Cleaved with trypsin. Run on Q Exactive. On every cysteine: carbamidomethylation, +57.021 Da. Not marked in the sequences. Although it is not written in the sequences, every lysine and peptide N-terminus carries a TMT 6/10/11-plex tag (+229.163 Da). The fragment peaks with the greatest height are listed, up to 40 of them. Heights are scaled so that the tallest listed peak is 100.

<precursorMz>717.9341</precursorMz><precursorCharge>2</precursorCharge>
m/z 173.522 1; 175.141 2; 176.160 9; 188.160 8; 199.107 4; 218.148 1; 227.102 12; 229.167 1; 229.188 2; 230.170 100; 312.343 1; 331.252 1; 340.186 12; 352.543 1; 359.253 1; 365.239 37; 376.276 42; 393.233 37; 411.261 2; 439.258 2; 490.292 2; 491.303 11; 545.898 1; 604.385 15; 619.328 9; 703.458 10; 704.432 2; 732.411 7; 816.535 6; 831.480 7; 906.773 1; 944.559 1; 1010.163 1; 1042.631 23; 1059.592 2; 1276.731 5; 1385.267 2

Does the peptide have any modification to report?
No, nothing to report.

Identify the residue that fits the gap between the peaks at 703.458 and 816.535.
The two peaks differ by 113.077; this matches leucine or isoleucine (L/I), residue mass 113.084.

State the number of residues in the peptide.
8 residues in total.

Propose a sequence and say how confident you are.
  YPELVLDK | 99%

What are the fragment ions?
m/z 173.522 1 unknown; 175.141 2 unknown; 176.160 9 unknown; 188.160 8 unknown; 199.107 4 internal PE-CO; 218.148 1 unknown; 227.102 12 internal PE; 229.167 1 unknown; 229.188 2 unknown; 230.170 100 intact tag; 312.343 1 unknown; 331.252 1 unknown; 340.186 12 internal PEL; 352.543 1 unknown; 359.253 1 y1-NH3; 365.239 37 a1; 376.276 42 y1; 393.233 37 b1; 411.261 2 unknown; 439.258 2 internal PELV; 490.292 2 b2; 491.303 11 y2; 545.898 1 unknown; 604.385 15 y3; 619.328 9 b3; 703.458 10 y4; 704.432 2 unknown; 732.411 7 b4; 816.535 6 y5; 831.480 7 b5; 906.773 1 unknown; 944.559 1 b6; 1010.163 1 unknown; 1042.631 23 y7; 1059.592 2 b7; 1276.731 5 unknown; 1385.267 2 unknown